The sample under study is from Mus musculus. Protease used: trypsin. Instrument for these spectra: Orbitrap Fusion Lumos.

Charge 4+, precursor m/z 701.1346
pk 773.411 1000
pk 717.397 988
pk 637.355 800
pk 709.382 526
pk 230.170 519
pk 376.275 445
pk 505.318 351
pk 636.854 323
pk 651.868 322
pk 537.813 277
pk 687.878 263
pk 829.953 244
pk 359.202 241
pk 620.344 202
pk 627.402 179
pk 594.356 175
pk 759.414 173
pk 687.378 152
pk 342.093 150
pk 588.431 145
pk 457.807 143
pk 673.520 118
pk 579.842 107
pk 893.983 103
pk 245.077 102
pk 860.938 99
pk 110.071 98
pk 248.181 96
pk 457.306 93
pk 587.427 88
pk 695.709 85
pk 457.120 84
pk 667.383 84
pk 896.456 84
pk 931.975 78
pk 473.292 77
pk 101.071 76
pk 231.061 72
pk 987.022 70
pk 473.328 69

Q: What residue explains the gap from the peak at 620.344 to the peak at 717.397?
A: The two peaks differ by 97.053; this matches proline (P), residue mass 97.053.

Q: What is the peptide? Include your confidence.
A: (+229.16)-K(+229.16)AGTQ(+0.98)ELDDQIQANLPDEK(+229.16), 95%

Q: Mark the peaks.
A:
773.411  b10++
717.397  y4+
709.382  b9++
230.170  cleaved tag
376.275  y1+
505.318  y2+
651.868  b8++
537.813  b6++
829.953  b11++
359.202  y4++
620.344  y3+
594.356  b7++
893.983  b12++
245.077  internal-DE
587.427  b1+
473.292  b5++
101.071  Q immonium
231.061  internal-DD